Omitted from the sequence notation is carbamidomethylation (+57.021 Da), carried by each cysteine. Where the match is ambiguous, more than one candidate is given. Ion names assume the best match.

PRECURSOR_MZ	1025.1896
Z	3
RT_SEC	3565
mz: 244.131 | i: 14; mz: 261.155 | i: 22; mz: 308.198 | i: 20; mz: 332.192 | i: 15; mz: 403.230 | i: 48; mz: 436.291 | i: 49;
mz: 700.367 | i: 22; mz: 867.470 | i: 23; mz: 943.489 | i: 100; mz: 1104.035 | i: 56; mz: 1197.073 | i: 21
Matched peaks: 261.155 is y2, 332.192 is y3, 403.230 is y4, 700.367 is y12++, 1104.035 is y19++, 1197.073 is y20++, 943.489 is y24+++, 867.470 is b8, 244.131 is y2-NH3, 308.198 is int PPI, 436.291 is int PPIK
Best candidate: SASPPIKWPDFYGIDMPEREQLLAANK
Probability: 0.60
Measured neutral mass: 3072.547 Da

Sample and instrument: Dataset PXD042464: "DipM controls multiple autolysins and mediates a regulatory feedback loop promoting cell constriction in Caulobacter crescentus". Biological source: Caulobacter vibrioides. The enzyme used for digestion was trypsin. Peptides were fragmented with HCD and the spectra were recorded on Q Exactive Plus.